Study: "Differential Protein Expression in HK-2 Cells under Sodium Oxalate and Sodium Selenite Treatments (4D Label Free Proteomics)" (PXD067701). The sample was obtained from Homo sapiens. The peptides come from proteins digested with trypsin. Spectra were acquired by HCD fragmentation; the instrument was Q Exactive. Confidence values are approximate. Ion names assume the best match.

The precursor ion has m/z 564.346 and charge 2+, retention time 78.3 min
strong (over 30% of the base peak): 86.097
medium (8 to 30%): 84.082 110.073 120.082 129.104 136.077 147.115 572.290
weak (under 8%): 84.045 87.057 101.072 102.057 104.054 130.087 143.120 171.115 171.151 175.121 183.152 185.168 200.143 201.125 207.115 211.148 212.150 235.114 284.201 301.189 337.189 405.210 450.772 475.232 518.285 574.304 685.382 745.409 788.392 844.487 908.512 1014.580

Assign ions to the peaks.
y1 (147.12), y3 (405.21), y4 (518.29), y6 (745.41), y7 (844.49), y9 (1014.58), b2 (171.12), b3 (284.20), y1-H2O (129.10), y1-NH3 (130.09), a2 (143.12), Imm-E-H2O (84.05), Imm-K-NH3 (84.08), Imm-L/I (86.10), Imm-N (87.06), Imm-E (102.06)

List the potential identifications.
LGLVNIIEEK
Confidence in the match: near certain

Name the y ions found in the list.
y1, y3, y4, y6, y7 and y9.

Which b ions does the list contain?
b2 and b3.

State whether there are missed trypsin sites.
There are none.